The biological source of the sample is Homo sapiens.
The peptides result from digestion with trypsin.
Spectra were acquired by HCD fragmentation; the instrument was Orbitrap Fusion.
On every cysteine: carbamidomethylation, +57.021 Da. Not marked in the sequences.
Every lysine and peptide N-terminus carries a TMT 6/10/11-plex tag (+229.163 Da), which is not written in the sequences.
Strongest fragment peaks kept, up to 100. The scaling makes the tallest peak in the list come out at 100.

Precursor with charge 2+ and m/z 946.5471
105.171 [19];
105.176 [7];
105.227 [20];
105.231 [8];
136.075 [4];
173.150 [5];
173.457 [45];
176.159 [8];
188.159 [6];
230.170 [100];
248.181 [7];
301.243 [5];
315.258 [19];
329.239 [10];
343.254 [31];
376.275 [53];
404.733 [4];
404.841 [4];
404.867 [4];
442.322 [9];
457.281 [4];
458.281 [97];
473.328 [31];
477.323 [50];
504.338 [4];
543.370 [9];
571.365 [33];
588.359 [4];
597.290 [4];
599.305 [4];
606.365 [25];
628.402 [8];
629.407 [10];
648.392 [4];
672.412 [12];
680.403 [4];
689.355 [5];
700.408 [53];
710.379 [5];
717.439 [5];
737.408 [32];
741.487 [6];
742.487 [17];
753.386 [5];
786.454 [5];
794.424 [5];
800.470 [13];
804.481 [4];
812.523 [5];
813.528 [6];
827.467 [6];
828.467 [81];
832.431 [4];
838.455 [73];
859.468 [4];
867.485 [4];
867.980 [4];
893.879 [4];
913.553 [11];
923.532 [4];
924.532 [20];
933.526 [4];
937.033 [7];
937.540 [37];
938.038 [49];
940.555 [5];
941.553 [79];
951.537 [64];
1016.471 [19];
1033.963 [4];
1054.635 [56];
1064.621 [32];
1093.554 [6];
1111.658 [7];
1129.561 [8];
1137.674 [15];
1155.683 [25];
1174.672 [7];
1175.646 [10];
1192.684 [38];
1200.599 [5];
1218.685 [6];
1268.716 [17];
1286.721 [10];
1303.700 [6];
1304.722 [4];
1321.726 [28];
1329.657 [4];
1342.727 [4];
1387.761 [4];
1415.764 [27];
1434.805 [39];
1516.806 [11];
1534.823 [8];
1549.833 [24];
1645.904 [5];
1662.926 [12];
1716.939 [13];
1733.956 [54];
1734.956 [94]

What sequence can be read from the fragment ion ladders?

The neutral mass is 1891.080 Da for the 2+ precursor at m/z 946.5471.

y series, C-terminal residue first, counted from water plus a proton (19.018):
y1 376.275: +357.257 = K(+229.16)
y2 477.323: +101.048 = T
y3 606.365: +129.042 = E
y4 737.408: +131.043 = M
y5 838.455: +101.047 = T
y6 951.537: +113.082 = L/I
y7 1064.621: +113.084 = L/I
y8 1192.684: +128.063 = Q
y9 1321.726: +129.042 = E
y10 1434.805: +113.079 = L/I
y11 1549.833: +115.028 = D
Gap from the last y ion to MH+: 342.25 = L/I with the terminal +229.16

b series, reading in from the N-terminus, initial value a proton (1.007):
b1 343.254: +342.247 = L/I with the terminal +229.16
b2 458.281: +115.027 = D
b3 571.365: +113.084 = L/I
b4 700.408: +129.043 = E
b5 828.467: +128.059 = Q
b6 941.553: +113.086 = L/I
b7 1054.635: +113.082 = L/I
b8 1155.683: +101.048 = T
b9 1286.721: +131.038 = M
b10 1415.764: +129.043 = E
b11 1516.806: +101.042 = T
Last b ion to MH+ minus water: 357.27 = K(+229.16)

The sequence assigned to this spectrum is LDLEQLLTMETK, and its computed mass is 1891.074 Da. Caveat: nothing in these steps tells L from I.

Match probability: 0.99
Fragment assignments:
- 230.170: intact tag
- 458.281: b2
- 828.467: b5
- 941.553: b6
- 838.455: y5
- 951.537: y6
- 1054.635: b7
- 700.408: b4
- 376.275: y1
- 477.323: y2
- 938.038: precursor-NH3^2
- 1434.805: y10
- 1192.684: y8
- 937.540: precursor-H2O^2
- 571.365: b3
- 737.408: y4
- 1064.621: y7
- 343.254: b1
- 1321.726: y9
- 1415.764: b10
- 606.365: y3
- 1155.683: b8
- 1549.833: y11
- 924.532: b6-NH3
- 315.258: a1
- 1268.716: b9-H2O
- 1137.674: b8-H2O
- 800.470: a5
- 672.412: a4
- 1516.806: b11
- 913.553: a6
- 1286.721: b9
- 1175.646: y8-NH3
- 543.370: a3
- 1174.672: y8-H2O
- 1303.700: y9-H2O
- 1387.761: a10
- 933.526: y6-H2O
- 588.359: y3-H2O
- 923.532: b6-H2O